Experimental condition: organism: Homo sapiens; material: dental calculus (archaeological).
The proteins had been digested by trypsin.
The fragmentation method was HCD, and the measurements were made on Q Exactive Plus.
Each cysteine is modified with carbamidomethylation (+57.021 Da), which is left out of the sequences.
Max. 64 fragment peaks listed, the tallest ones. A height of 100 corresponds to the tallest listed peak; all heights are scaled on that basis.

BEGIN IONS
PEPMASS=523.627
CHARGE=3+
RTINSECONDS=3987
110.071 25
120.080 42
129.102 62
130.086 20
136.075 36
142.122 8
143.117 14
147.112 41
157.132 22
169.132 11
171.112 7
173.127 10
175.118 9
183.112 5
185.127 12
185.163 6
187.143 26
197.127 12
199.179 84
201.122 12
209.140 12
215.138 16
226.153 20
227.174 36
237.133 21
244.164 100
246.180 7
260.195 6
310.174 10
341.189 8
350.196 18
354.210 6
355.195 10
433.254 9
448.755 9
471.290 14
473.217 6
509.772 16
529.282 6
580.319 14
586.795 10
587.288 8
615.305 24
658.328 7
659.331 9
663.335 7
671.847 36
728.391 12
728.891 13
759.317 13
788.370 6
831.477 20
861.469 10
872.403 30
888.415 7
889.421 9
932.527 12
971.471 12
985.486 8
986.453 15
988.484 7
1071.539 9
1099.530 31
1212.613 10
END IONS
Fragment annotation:
129.102 → y1-H2O
130.086 → y1-NH3
147.112 → y1
199.179 → a2
226.153 → y2-H2O
227.174 → b2
244.164 → y2
354.210 → y3-H2O
355.195 → y3-NH3
471.290 → y4
529.282 → y9++
586.795 → y10++
615.305 → y11++
663.335 → y12-NH3++
671.847 → y12++
728.391 → y13++
728.891 → y13++ isotope
Sequences that fit: {"ILIGDRDVTDVQPK": 0.99}
Mods: none
Chemical formula: C68H117N19O23
Monoisotopic mass: 1567.8570 Da
Intensity explained: 44%
Bond coverage: 8 of 13
Residues whose order the peaks leave open: R6-D10, V11-Q12